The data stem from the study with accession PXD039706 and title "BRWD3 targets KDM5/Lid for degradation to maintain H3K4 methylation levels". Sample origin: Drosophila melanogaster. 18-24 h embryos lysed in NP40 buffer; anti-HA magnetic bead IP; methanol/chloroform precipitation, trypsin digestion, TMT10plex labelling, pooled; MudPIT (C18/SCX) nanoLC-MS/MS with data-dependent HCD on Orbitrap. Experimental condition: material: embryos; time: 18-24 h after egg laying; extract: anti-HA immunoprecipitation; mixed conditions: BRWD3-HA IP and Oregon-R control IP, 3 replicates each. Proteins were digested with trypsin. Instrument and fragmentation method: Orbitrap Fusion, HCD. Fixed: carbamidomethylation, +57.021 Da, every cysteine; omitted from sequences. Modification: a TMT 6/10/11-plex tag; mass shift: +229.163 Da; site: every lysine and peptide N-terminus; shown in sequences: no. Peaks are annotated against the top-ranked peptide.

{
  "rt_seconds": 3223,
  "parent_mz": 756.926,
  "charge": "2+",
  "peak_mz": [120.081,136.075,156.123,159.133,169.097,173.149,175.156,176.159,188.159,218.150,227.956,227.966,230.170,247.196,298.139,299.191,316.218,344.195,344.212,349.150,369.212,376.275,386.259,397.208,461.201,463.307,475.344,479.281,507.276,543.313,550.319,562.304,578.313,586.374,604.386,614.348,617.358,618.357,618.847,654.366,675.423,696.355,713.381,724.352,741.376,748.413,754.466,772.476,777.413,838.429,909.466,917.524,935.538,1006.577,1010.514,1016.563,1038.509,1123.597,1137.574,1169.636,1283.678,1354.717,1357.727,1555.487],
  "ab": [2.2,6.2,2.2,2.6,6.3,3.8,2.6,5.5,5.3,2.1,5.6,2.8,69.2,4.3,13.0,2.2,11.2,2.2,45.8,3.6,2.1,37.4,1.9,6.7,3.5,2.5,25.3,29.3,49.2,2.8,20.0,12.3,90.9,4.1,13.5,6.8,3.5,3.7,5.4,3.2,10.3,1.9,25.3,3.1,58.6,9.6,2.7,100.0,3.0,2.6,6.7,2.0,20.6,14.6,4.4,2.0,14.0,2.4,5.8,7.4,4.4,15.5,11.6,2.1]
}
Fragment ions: y1 +K (376.275), y2 +V (475.344), y3 +E (604.386), y4 +A (675.423), y5 +P (772.476), y6 +Y (935.538), y7 +A (1006.577), y8 +Y (1169.636), b1 +N (344.212), b2 +Y (507.276), b3 +A (578.313), b4 +Y (741.376), b5 +P (838.429), b6 +A (909.466), b7 +E (1038.509), b8 +V (1137.574), y3-18 (586.374), y5-18 (754.466), y6-18 (917.524), b4-17 (724.352), a1 (316.218), a2 (479.281), a3 (550.319), a4 (713.381), a7 (1010.514), p-17^2+ (748.413), internal PA (169.097), internal PAE (298.139), internal PAEV (397.208), internal YPAE (461.201), imm. Y (136.075), intact tag (230.170)
Hits: {"NYAYPAEVK": 0.99}
Mods: only the fixed ones
Molecular formula: C65[13C]8H111N13[15N]2O19
Calculated mass: 1511.8390 Da
From protein: Tiggrin (Tig, Q9VMD9)
Location: 169-177
Organism: Drosophila melanogaster
Observed mass: 1511.837 Da
Order not fixed by the main ion series: none